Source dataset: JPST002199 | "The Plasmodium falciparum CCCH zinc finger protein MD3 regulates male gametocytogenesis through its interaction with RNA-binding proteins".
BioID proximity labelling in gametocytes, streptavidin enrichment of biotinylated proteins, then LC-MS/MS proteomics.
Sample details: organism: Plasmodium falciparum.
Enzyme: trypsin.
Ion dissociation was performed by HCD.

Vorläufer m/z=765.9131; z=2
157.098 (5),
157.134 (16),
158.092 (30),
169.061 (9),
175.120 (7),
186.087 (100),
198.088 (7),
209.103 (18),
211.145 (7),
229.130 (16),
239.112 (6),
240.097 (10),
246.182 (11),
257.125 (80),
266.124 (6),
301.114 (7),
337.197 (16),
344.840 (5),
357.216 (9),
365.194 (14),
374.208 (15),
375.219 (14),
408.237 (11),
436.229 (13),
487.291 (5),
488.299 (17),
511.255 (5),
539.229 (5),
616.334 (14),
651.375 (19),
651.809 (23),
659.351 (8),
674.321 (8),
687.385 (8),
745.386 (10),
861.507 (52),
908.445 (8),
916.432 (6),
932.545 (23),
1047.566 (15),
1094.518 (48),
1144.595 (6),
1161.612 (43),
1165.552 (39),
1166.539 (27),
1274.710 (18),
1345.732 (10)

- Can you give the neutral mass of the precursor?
  With 1.00728 as the proton mass, (m/z − 1.00728) × 2 = 1529.812 Da.

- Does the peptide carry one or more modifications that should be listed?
  No modifications to list.

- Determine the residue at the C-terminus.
  It is lysine (K).

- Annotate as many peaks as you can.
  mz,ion
246.182,y2
375.219,y3
488.299,y4
651.375,y5
861.507,y7
932.545,y8
1047.566,y9
1161.612,y10
1274.710,y11
1345.732,y12
186.087,b2
257.125,b3
357.216,y3-H2O
1144.595,y10-NH3
169.061,b2-NH3
239.112,b3-H2O
240.097,b3-NH3
158.092,a2
229.130,a3
211.145,int PL
301.114,int NDA
374.208,int PLY
487.291,int PLYI
616.334,int PLYIE

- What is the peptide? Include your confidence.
  NAAINDAPLYIEVK
Match probability: 99%

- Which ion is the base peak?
  You are looking at b2 at m/z 186.087, which corresponds to the first 2 residues (NA), charge 1+.

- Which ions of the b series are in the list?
  b2 and b3.

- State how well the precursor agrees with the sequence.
  The calculated value is m/z 765.9118, and the resulting error is +1.8 ppm.